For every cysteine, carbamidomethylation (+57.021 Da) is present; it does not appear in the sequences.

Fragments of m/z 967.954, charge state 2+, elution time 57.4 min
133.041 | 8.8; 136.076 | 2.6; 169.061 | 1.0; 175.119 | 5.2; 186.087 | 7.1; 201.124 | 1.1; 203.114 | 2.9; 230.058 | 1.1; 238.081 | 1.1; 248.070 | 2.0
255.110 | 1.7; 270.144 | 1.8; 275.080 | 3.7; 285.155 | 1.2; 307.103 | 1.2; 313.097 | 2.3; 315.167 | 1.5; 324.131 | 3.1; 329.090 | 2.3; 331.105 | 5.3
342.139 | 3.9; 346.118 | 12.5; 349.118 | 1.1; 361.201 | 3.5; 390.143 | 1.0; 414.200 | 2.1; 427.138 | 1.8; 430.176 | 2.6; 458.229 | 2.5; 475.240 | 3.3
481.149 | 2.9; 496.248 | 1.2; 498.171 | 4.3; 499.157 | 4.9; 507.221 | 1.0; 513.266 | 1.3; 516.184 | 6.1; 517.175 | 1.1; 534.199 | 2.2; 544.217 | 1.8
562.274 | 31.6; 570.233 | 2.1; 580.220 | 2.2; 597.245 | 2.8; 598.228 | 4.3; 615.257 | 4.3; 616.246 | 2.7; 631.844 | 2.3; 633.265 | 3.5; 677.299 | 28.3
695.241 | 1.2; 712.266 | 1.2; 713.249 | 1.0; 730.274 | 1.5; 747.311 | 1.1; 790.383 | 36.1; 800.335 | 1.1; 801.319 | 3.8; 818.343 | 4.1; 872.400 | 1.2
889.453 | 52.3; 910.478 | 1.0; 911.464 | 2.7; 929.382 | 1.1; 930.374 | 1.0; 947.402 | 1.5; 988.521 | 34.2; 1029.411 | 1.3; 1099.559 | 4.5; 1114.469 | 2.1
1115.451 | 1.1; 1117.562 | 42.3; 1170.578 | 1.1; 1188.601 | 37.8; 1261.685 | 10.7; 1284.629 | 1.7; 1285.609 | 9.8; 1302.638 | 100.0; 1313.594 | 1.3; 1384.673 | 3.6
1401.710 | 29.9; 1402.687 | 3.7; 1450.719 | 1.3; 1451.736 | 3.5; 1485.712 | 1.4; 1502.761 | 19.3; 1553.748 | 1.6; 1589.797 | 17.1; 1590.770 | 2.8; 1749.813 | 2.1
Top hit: ANCSTVNAEVVIDSNWR
How sure: 0.99
Modified residues: only the fixed ones
Bond coverage: 15 of 16
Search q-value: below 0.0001
Taxon: Sordaria macrospora
What each peak is:
- 169.061: b2-NH3
- 175.119: y1
- 186.087: b2
- 201.124: TV internal
- 230.058: CS-H2O internal
- 248.070: CS internal
- 275.080: NC internal
- 285.155: VNA internal
- 315.167: TVN internal
- 329.090: b3-NH3
- 331.105: CST-H2O internal
- 346.118: b3
- 349.118: CST internal
- 361.201: y2
- 414.200: VNAE internal
- 475.240: y3
- 516.184: b5-H2O
- 517.175: b5-NH3
- 534.199: b5
- 562.274: y4
- 615.257: b6-H2O
- 616.246: b6-NH3
- 633.265: b6
- 677.299: y5
- 730.274: b7-NH3
- 747.311: b7
- 790.383: y6
- 800.335: b8-H2O
- 801.319: b8-NH3
- 818.343: b8
- 889.453: y7
- 929.382: b9-H2O
- 988.521: y8
- 1099.559: y9-H2O
- 1117.562: y9
- 1170.578: y10-H2O
- 1188.601: y10
- 1284.629: y11-H2O
- 1285.609: y11-NH3
- 1302.638: y11
- 1384.673: y12-NH3
- 1401.710: y12
- 1502.761: y13
- 1589.797: y14
- 1749.813: y15

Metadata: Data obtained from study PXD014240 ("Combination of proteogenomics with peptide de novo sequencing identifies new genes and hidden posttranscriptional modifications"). Sample origin: Sordaria macrospora. The sample: strain: R19027 (wild type); genotype: wild type; genome: PRJNA391581; material: mycelium; time: 7 days; medium: BMM liquid medium; method: trypsin digestion, pH 8. The proteins underwent trypsin digestion.